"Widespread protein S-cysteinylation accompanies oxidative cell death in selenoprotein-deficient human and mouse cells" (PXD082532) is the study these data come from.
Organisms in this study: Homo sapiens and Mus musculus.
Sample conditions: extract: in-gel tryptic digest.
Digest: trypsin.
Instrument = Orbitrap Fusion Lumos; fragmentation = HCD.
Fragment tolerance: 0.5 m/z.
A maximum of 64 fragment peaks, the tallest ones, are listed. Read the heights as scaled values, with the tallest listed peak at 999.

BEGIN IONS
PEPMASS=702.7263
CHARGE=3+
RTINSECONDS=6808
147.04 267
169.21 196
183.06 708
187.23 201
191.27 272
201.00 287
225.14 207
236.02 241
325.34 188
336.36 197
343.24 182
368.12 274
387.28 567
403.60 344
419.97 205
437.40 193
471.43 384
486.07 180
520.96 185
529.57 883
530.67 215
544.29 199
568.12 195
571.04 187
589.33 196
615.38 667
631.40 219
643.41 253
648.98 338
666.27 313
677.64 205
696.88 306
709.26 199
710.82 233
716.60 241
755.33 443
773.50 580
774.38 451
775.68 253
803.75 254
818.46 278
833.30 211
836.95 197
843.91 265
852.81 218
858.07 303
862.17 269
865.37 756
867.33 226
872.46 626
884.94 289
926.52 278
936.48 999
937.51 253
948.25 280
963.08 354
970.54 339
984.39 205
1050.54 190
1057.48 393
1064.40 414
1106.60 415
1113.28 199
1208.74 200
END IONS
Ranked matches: unknown
Measured neutral mass: 2105.157 Da